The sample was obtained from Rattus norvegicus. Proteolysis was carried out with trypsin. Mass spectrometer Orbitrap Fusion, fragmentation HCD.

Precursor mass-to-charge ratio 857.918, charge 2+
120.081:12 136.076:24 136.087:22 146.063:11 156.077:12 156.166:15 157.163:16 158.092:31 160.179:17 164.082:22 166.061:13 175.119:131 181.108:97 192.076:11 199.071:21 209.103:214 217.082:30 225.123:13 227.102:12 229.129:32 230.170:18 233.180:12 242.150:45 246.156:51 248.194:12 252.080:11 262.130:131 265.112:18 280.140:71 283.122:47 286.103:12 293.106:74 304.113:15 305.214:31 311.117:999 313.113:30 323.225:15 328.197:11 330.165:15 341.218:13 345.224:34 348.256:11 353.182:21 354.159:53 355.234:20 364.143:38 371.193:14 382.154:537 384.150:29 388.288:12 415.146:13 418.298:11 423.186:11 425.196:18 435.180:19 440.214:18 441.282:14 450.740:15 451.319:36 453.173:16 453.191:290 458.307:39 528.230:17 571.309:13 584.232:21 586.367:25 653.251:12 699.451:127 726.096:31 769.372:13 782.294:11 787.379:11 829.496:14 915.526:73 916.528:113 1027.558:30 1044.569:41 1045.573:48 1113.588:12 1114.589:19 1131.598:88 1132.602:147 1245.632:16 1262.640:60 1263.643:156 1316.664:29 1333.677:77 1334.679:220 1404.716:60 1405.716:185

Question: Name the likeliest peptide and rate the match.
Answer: (+42.01)-MHAAMSESELQLVAR
ID confidence: 0.99

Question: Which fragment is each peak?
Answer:
146.063 → a1
158.092 → y1-NH3
175.119 → y1
181.108 → HA-CO internal
199.071 → SE-H2O internal
209.103 → HA internal
217.082 → SE internal
229.129 → y2-NH3
242.150 → LQ internal
246.156 → y2
280.140 → HAA internal
283.122 → a2
286.103 → SES-H2O internal
293.106 → b2-H2O
304.113 → SES internal
311.117 → b2
328.197 → y3-NH3
330.165 → SEL internal
341.218 → QLV internal
345.224 → y3
353.182 → ELQ-H2O internal
354.159 → a3
355.234 → LQL internal
364.143 → b3-H2O
371.193 → ELQ internal
382.154 → b3
425.196 → a4
435.180 → b4-H2O
441.282 → y4-NH3
453.191 → b4
458.307 → y4
584.232 → b5
586.367 → y5
653.251 → b6-H2O
699.451 → y6
782.294 → b7-H2O
915.526 → y8
1044.569 → y9
1045.573 → y9 isotope
1113.588 → y10-H2O
1131.598 → y10
1262.640 → y11
1333.677 → y12
1404.716 → y13